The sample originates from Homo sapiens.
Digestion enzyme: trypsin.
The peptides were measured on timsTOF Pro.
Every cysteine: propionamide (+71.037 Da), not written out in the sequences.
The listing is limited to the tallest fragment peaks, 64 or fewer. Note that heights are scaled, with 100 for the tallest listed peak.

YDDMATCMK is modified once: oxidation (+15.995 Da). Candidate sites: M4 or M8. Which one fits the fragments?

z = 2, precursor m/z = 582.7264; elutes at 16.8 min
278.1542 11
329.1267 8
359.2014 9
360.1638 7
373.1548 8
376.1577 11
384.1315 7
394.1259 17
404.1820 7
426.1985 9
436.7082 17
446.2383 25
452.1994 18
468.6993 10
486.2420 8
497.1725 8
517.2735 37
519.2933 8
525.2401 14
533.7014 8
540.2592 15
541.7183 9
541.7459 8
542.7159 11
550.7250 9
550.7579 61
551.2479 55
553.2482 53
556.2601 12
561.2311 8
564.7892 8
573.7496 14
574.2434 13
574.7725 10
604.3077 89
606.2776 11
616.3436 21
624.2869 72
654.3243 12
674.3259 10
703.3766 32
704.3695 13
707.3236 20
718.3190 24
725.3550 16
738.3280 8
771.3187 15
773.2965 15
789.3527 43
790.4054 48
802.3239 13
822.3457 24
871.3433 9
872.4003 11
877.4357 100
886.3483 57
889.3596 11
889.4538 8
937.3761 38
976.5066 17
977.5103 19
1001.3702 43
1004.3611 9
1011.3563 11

Modification at M4 explains y3 at 452.1994, y4 at 553.2482 and y5 at 624.2869; modification at M8 does not. The answer is M4, corresponding to YDDM[+15.9949]ATCMK.

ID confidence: 0.99
Peak labels: 624.29 [y5], 886.35 [y7], 553.25 [y4], 1001.37 [y8], 937.38 [y8-CH4SO], 822.35 [y7-CH4SO], 707.32 [y6-CH4SO], 452.20 [y3], 394.13 [b3], 771.32 [y6], 278.15 [y2], 606.28 [y5-H2O], 550.73 [p-CH4SO++]
Further peaks fit a co-eluting peptide: TSVSSVSASPSR, 2+, precursor 582.80. Ions: 359.20 [y3], 446.24 [y4], 517.27 [y5], 604.31 [y6], 703.38 [y7], 790.41 [y8], 877.44 [y9], 976.51 [y10]